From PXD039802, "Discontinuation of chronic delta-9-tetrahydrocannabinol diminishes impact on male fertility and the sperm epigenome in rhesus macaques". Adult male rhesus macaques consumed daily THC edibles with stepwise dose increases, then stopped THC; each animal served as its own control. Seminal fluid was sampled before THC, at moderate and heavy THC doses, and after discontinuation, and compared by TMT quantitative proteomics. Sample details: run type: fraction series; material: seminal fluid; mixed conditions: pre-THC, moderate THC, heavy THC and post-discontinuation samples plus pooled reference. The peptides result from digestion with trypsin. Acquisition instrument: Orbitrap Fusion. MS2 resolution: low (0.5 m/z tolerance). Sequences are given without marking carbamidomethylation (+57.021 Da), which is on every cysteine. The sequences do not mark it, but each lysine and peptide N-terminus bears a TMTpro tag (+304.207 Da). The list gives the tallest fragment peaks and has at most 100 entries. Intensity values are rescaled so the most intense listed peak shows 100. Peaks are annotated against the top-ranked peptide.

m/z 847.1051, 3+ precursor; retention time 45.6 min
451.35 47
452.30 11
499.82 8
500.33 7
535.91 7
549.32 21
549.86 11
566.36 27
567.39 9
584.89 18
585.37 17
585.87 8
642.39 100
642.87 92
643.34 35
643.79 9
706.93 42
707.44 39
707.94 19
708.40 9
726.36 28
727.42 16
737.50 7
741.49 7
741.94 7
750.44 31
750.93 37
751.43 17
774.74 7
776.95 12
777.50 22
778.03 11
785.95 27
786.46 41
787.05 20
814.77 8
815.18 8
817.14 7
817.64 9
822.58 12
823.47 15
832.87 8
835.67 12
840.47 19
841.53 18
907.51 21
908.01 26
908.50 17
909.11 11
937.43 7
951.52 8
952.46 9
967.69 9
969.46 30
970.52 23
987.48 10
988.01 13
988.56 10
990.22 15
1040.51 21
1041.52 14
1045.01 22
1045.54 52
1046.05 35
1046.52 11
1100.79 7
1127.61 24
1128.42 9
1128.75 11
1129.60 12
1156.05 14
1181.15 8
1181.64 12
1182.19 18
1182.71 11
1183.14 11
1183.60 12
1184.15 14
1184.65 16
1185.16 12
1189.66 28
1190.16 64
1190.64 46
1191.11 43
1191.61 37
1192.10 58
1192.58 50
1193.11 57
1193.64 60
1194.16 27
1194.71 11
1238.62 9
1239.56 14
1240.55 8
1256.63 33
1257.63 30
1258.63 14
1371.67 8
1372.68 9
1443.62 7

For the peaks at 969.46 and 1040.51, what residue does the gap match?
The difference is 71.05, which corresponds to alanine (A), residue mass 71.04.

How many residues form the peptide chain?
Peptide length = 14 residues.

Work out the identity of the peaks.
y1: 451.35
y2: 566.36
y3: 726.36
y4: 840.47
y5: 969.46
y6: 1040.51
y7: 1127.61
y8: 1256.63
y9: 1371.67
b1: 737.50
b3++: 499.82
b5++: 584.89
b6++: 642.39
b7++: 706.93
b8++: 750.44
b9++: 785.95
b11++: 907.51
b12++: 987.48
b13++: 1045.01
y5-NH3: 952.46
b8-H2O++: 741.49
b9-H2O++: 776.95
y2-NH3 or b4++: 549.32
y1 iso1: 452.30
y2 iso1: 567.39
y3 iso1: 727.42
y5 iso1: 970.52
y6 iso1: 1041.52
y7 iso1: 1128.42
y8 iso1: 1257.63
y9 iso1: 1372.68

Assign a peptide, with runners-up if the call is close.
  KTCVADESAENCDK 99%

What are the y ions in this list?
y1, y2, y3, y4, y5, y6, y7, y8 and y9.

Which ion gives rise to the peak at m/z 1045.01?
At m/z 1045.01: b13++, corresponding to the first 13 residues (KTCVADESAENCD), charge 2+.

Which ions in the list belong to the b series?
b1, b3, b5, b6, b7, b8, b9, b11, b12 and b13.

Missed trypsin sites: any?
Count: 1. Location: after K1.